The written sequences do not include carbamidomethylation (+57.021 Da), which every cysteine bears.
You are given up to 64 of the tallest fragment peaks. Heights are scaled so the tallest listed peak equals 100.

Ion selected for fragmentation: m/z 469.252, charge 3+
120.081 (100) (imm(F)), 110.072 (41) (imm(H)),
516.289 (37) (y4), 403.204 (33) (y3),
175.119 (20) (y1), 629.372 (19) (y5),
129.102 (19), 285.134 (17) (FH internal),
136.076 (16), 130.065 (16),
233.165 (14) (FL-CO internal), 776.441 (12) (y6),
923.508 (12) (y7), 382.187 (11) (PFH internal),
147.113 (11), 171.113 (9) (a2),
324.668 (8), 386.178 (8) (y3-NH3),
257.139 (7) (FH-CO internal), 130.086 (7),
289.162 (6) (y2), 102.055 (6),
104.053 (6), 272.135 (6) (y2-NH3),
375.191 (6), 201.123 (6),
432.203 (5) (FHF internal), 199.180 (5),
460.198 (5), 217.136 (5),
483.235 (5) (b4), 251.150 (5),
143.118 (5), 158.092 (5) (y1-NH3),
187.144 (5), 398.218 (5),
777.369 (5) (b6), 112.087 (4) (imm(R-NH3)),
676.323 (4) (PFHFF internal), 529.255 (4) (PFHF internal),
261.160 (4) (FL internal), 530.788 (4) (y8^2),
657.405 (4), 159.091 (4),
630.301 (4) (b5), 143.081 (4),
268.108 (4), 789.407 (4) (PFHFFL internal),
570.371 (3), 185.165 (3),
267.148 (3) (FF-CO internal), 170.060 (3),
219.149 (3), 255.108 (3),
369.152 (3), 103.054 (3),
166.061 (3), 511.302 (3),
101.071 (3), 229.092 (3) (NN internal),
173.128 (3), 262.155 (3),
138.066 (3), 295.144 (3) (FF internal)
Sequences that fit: {"TPFHFFLINNR": "99%"}
Chemical formula: C68H96N18O15; Calculated mass: 1404.7303 Da; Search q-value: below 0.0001; Source protein: Putative beta-barrel assembly-enhancing protease (VSAL_I2384, B6EJT7); Protein's organism: Aliivibrio salmonicida; Order taken from the database: T1-F3

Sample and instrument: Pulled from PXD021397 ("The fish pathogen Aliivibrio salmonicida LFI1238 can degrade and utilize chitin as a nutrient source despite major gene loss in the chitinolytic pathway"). Derived from Aliivibrio salmonicida LFI1238. Sample conditions: strain: LFI1238; medium: minimal medium with 1% beta-chitin as sole carbon source; time: mid-exponential phase. enzyme=trypsin. For these measurements the instrument was Q Exactive and fragmentation was done by HCD.